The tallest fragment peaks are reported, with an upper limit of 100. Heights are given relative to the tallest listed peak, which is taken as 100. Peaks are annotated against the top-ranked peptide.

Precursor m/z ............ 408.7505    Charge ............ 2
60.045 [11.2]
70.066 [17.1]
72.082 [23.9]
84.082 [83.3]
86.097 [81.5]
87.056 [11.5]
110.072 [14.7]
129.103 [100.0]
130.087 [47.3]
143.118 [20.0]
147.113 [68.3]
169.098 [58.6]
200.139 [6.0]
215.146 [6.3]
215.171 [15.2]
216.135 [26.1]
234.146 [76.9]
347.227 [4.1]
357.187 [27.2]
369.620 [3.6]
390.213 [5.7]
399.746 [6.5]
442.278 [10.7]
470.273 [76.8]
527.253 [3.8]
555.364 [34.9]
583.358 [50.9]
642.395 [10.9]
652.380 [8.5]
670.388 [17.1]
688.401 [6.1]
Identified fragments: 147.113 y1 +K | 234.146 y2 +S | 347.227 y3 +I | 357.187 b3 +RAE | 470.273 b4 +I | 583.358 b5 +I | 670.388 b6 +S | 129.103 y1-H2O | 130.087 y1-NH3 | 216.135 y2-H2O | 652.380 b6-H2O | 442.278 a4 | 555.364 a5 | 642.395 a6 | 399.746 prec-H2O 2+ | 60.045 Imm-S | 84.082 Imm-K-NH3 | 86.097 Imm-L/I
Candidate: RAEIISK
Estimated confidence: tentative

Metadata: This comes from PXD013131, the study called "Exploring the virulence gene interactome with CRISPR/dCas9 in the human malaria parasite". Organism: Plasmodium falciparum 3D7. The sample: strain: 3D7. Protein cleavage by trypsin. The instrument was Q Exactive HF-X, and the fragmentation method was HCD.